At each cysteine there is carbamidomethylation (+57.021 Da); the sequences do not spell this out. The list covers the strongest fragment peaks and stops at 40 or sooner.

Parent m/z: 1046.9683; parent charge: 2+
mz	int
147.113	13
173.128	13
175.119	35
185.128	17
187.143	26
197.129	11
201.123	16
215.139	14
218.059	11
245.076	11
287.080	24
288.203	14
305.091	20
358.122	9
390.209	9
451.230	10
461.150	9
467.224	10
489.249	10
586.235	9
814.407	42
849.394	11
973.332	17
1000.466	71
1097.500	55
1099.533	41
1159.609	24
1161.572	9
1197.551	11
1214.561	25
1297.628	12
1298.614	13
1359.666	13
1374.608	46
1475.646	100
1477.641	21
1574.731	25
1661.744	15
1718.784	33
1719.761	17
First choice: TLCGSVTCDVGESFLYER
Posterior probability: 99%
Elemental formula: C88H137N23O32S2; Theoretical neutral mass: 2091.9241 Da; Explained intensity: 66%; Bonds covered: 12 of 17; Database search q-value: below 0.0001; Source protein: Uncharacterized protein (A0A5K4F434); Location: 23-40; Precursor neutral mass: 2091.922 Da
Ion assignments: 173.128 is VT-CO internal, 175.119 is y1, 187.143 is a2, 197.129 is b2-H2O, 201.123 is VT internal, 215.139 is b2, 218.059 is CG internal, 287.080 is CGS-H2O internal, 305.091 is CGS internal, 467.224 is y3, 814.407 is y6, 1000.466 is y8, 1099.533 is y9, 1197.551 is y10-NH3, 1214.561 is y10, 1374.608 is y11, 1475.646 is y12, 1574.731 is y13, 1661.744 is y14, 1718.784 is y15

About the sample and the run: The sample is from Schistosoma mansoni. Sample conditions: material: male posterior third (back end); time: adult, 45 days after mouse infection; sex: male. Peptides were produced with trypsin as the protease.